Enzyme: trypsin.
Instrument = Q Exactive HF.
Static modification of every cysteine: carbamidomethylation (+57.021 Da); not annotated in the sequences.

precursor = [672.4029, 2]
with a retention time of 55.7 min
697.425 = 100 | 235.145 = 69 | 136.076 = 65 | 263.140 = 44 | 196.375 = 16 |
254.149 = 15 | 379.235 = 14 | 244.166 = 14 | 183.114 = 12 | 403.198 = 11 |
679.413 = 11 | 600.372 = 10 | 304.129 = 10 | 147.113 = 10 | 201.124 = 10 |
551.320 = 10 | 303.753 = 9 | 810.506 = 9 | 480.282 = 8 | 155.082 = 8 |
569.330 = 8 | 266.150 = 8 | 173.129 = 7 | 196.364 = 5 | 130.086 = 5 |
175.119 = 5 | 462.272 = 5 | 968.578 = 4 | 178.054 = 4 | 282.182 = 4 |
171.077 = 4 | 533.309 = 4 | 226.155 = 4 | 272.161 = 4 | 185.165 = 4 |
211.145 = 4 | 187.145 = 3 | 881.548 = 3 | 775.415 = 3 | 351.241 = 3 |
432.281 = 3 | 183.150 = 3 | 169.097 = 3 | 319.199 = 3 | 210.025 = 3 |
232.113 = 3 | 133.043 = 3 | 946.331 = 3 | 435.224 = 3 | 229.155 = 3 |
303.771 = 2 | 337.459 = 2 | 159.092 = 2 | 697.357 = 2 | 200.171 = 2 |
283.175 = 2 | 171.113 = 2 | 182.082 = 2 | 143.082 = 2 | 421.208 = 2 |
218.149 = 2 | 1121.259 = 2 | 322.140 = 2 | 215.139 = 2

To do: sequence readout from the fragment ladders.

A precursor at m/z 672.4029 with charge 2+ means a neutral mass of 1342.791 Da.

The y series is read from the C-terminus and starts from water plus a proton (19.018):
y1 147.113: +128.095 = K
y2 218.149: +71.036 = A
y3 319.199: +101.050 = T
y4 432.281: +113.082 = L/I
y6 600.372: +168.091 = a gap consistent with A + P
y7 697.425: +97.053 = P
y8 810.506: +113.081 = L/I
y9 881.548: +71.042 = A
y10 968.578: +87.030 = S
Last y ion to whole peptide (MH+): 375.22 = a stretch of undetermined residues

Combined: [gap 375.22]SALP[gap 168.091]LTAK. These steps give only the mass of each gap. L stands for leucine or isoleucine, which have the same mass.

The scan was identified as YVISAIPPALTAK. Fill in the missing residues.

YVI weighs 375.216, for the gap of 375.22.
PA weighs 168.090, for the gap of 168.091.
Peptide mass: 1342.786 Da (calculated).

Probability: 0.99
Matched peaks: 130.086 is y1-NH3, 136.076 is imm. Y, 147.113 is y1, 169.097 is int. PA, 183.150 is int. IP-CO, 187.145 is int. LT-CO, 201.124 is y2-NH3, 211.145 is int. IP, 215.139 is int. LT, 218.149 is y2, 235.145 is a2, 254.149 is int. ISA-H2O, 263.140 is b2, 266.150 is int. PPA, 272.161 is int. ISA, 282.182 is int. AIP, 319.199 is y3, 379.235 is int. AIPP, 432.281 is y4, 480.282 is int. PPALT, 551.320 is int. PPALTA, 600.372 is y6, 679.413 is y7-H2O, 697.425 is y7, 810.506 is y8, 881.548 is y9, 968.578 is y10